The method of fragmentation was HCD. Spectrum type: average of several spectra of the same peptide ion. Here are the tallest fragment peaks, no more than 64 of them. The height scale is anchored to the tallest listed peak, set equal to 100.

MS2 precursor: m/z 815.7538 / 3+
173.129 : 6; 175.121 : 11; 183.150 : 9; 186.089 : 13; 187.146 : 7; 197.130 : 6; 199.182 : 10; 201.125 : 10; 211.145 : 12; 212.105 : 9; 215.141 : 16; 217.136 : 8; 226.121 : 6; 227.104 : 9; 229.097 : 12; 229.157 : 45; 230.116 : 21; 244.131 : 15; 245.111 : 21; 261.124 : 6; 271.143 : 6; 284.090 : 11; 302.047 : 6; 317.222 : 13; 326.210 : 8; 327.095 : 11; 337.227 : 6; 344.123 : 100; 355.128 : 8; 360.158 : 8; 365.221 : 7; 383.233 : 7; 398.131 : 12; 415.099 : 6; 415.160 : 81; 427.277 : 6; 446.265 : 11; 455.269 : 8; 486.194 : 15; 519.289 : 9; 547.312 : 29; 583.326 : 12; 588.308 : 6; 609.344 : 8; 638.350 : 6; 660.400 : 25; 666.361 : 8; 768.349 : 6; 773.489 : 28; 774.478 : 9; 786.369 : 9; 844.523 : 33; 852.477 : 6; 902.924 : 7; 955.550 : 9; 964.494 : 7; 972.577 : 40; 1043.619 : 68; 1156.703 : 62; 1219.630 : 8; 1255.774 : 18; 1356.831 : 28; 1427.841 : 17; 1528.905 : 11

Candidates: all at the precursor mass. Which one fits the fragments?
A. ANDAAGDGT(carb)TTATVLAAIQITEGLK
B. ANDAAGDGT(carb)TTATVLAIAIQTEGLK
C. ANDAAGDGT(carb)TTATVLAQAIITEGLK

It's C: ANDAAGDGT(carb)TTATVLAQAIITEGLK.

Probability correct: 0.99
Peak identities: 1043.619 [y10], 1156.703 [y11], 972.577 [y9], 844.523 [y8], 547.312 [y5], 1356.831 [y13], 773.489 [y7], 660.400 [y6], 1255.774 [y12], 1427.841 [y14], 215.141 [IT internal], 186.089 [b2], 317.222 [y3], 446.265 [y4], 1528.905 [y15], 284.090 [b3-NH3], 201.125 [TV internal], 955.550 [y9-NH3], 355.128 [b4-NH3], 187.146 [IT-CO internal], 173.129 [TV-CO internal], 197.130 [IT-H2O internal], 271.143 [AQA internal]